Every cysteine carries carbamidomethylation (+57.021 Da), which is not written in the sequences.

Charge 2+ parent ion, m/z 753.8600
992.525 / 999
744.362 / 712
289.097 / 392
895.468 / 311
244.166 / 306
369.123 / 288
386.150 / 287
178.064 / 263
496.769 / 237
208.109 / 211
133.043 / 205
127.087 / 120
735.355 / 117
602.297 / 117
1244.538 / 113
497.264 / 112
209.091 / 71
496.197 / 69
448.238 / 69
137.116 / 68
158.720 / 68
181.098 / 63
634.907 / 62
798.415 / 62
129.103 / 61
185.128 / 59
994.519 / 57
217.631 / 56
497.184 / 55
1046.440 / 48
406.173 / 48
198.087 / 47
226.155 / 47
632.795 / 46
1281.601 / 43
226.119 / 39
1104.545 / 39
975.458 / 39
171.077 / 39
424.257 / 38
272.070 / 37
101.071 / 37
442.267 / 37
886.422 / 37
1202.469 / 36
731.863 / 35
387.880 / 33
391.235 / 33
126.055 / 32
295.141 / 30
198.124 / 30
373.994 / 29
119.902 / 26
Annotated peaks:
y9: 992.525
precursor-H2O++: 744.362
int CQ: 289.097
y8: 895.468
y2: 244.166
b3-NH3: 369.123
b3: 386.150
y9++: 496.769
b2-H2O: 208.109
immonium C(cam): 133.043
y5: 602.297
b2-NH3: 209.091
b4-H2O: 496.197
y8++: 448.238
y7: 798.415
y1-H2O: 129.103
b4-NH3: 497.184
y2-H2O: 226.155
b2: 226.119
y4-H2O: 424.257
a1: 101.071
y4: 442.267
b8-H2O: 886.422
int PPPV: 391.235
a2: 198.124
Ranking:
1. QPCQPPPVCPTPK picked at isotope +1 (confidence 0.45)
2. QPCQ(deam)PPPVCPTPK (confidence 0.45)
Measured neutral mass: 1505.705 Da (M+1 peak)

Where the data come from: The sample is from Homo sapiens. The digest was prepared with trypsin. Fragmentation method: HCD.